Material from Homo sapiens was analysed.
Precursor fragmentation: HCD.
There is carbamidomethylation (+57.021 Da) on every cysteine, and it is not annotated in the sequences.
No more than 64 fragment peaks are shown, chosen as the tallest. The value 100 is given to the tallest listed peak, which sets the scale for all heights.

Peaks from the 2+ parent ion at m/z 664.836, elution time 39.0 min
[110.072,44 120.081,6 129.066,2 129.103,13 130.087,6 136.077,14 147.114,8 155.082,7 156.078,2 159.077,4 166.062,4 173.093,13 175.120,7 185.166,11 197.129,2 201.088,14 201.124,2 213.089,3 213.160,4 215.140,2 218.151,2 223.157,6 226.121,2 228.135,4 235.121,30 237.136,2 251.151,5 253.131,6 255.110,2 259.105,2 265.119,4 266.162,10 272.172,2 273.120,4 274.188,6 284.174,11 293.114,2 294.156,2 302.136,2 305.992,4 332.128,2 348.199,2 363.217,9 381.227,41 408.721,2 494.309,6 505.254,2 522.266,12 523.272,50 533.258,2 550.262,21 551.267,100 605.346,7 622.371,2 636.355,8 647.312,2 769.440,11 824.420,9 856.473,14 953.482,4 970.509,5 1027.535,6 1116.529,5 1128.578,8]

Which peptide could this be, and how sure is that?
AETGNSFQLPHK, 0.99

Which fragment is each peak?
imm H 110.072
imm F 120.081
y1-H2O+ 129.103
y1-NH3+ 130.087
y1+ 147.114
a2+ 173.093
b2+ 201.088
internal TGN-H2O 255.110
internal GNS 259.105
y2-H2O+ 266.162
internal TGN 273.120
y2+ 284.174
b3+ 302.136
y3-H2O+ 363.217
y3+ 381.227
y4+ 494.309
y5-NH3+ 605.346
y5+ 622.371
y6+ 769.440
y7+ 856.473
y8-NH3+ 953.482
y8+ 970.509
y9+ 1027.535
y10+ 1128.578

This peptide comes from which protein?
Insulin-like peptide INSL5 (INSL5, Q9Y5Q6), residues 59 to 70.

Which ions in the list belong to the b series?
b2 and b3.